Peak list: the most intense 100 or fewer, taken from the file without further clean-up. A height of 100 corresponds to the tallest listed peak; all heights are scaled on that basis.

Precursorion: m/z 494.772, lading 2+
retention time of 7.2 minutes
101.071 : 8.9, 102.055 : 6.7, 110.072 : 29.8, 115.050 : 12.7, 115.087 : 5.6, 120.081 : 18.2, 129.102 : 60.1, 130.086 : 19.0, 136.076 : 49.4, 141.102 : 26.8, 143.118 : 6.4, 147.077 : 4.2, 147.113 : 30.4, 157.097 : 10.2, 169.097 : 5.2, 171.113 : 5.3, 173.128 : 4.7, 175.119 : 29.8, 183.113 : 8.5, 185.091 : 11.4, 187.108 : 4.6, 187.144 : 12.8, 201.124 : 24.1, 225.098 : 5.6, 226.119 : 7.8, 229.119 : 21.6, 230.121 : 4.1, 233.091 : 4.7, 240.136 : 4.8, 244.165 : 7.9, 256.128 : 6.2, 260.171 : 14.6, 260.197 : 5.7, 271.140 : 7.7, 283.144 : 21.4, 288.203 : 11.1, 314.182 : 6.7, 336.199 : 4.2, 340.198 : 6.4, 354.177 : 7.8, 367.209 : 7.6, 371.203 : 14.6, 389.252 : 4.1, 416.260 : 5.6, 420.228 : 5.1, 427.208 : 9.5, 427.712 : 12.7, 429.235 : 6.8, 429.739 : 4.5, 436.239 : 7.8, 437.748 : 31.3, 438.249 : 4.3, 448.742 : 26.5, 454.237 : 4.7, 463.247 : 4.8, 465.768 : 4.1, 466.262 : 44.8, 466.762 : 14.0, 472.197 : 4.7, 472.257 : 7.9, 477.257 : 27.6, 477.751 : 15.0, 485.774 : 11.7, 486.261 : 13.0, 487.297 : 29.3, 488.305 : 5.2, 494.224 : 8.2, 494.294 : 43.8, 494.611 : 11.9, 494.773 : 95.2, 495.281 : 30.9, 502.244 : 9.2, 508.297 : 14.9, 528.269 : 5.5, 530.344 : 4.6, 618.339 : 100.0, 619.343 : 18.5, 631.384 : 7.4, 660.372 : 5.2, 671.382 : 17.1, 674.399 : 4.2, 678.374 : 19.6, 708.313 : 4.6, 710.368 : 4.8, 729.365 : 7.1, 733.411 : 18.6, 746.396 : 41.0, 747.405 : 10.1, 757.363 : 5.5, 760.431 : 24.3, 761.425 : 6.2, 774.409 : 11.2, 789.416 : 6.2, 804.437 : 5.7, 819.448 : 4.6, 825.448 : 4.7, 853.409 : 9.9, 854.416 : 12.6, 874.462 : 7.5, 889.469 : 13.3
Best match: K[+114.0429]QMAQIR (almost certain)
Bond coverage: 6 of 6
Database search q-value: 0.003
Measured neutral mass: 987.529 Da
Order taken from the database: none
Labelled peaks:
101.071 immonium Q
175.119 y1
288.203 y2
354.177 b2-NH3
371.203 b2
416.260 y3
486.261 p-NH3²⁺
487.297 y4
488.305 y4+i
494.773 p²⁺
502.244 b3
618.339 y5
619.343 y5+i
729.365 y6-NH3
746.396 y6
747.405 y6+i

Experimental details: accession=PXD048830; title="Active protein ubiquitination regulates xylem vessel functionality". Organism of origin: Arabidopsis thaliana. enzyme=trypsin. These are HCD spectra acquired on Q Exactive Plus.